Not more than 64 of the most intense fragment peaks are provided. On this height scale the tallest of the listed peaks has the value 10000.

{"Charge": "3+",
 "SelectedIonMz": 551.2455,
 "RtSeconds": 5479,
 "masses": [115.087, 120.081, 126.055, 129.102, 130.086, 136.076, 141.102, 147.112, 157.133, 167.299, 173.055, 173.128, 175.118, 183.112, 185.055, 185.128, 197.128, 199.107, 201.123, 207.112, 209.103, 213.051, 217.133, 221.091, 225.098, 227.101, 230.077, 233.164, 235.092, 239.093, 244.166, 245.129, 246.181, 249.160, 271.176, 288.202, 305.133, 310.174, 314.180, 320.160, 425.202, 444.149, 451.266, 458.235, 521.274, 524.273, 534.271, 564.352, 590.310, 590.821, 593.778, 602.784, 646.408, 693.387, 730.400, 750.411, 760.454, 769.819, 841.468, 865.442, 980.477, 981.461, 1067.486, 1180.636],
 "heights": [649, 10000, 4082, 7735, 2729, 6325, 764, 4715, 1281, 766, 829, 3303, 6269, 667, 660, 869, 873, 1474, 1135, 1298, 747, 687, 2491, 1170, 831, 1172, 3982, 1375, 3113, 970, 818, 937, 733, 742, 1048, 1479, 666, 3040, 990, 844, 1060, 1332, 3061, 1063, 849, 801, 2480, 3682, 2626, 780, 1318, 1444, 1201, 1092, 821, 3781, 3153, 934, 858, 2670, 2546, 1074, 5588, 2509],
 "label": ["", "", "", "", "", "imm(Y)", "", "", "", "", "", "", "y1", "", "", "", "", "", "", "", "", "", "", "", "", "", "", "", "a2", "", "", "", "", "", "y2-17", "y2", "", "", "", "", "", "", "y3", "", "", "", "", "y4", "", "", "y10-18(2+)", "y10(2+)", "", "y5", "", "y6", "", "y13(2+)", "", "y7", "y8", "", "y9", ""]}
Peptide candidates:
- LC[+45.9877]NAHSDN[+0.9840]GELYLR - secure, 99%
Modifications: methylthio (MMTS) blocking on C2 and deamidation on N8
Calculated monoisotopic mass: 1650.7130 Da
Precursor mass error: +1.0 ppm
Backbone bonds with an ion: 11 of 13
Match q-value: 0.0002
From protein: Nucleoporin NUP120 (NUP120, P35729)
Location: 925-938
Neutral mass: 1650.715 Da
Order taken from the database: C2-A4

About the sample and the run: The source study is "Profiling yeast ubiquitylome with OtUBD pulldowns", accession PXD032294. Sample from Saccharomyces cerevisiae. Experimental condition: material: whole cell lysate, affinity pulldown eluate; medium: YPD; time: mid-exponential phase. Digestion enzyme: trypsin. The measurements were made on Q Exactive.